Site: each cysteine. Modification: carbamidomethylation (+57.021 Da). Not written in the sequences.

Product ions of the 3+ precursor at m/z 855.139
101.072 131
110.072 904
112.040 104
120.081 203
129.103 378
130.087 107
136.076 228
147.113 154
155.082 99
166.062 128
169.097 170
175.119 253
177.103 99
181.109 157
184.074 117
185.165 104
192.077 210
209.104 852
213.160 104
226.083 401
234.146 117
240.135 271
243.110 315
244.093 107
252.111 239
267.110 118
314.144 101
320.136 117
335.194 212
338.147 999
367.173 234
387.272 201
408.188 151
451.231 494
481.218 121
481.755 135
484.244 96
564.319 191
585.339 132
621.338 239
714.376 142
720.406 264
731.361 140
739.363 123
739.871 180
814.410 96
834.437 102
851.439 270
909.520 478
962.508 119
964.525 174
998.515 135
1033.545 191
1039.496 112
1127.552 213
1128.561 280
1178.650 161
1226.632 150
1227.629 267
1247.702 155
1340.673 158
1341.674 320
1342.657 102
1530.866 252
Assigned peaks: 147.113 = y1 +K, 234.146 = y2 +S, 335.194 = y3 +T, 585.339 = y5 +HI, 714.376 = y6 +E, 851.439 = y7 +H, 964.525 = y8 +L, 1178.650 = y10 +TL, 1530.866 = y14, 209.104 = b2 +AH, 338.147 = b3 +E, 451.231 = b4 +L, 564.319 = b5 +I, 621.338 = b6 +G, 720.406 = b7 +V, 962.508 = b9 +NQ, 481.755 = b9 2+, 1033.545 = b10 +A, 129.103 = y1-H2O, 130.087 = y1-NH3, 320.136 = b3-H2O, 181.109 = a2, 169.097 = internal-AP, 240.135 = internal-APA, 243.110 = internal-NQ, 267.110 = internal-HE, 314.144 = internal-NQA, 101.072 = Q immonium, 110.072 = H immonium
Hits: {"AHELIGVNQAPAALTLLHEHITSK": 0.99}
Molecular formula: C114H187N33O34; Backbone bonds with an ion: 16 of 23; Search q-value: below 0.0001; From protein: Eukaryotic translation initiation factor 3 subunit A (eif3a, Q7RWT1); Residues: 16-39; Taxon: Neurospora crassa; Precursor neutral mass: 2562.395 Da

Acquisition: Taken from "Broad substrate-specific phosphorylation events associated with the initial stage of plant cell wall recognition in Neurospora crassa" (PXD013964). Sample from Neurospora crassa. Sample conditions: strain: FGSC 2489; genotype: wild type; medium: Vogel's salts, pre-grown on 2% sucrose; treatment: cellobiose; dose: 0.5%; time: 2 minute. Digestion enzyme: trypsin. Acquisition instrument: Q Exactive.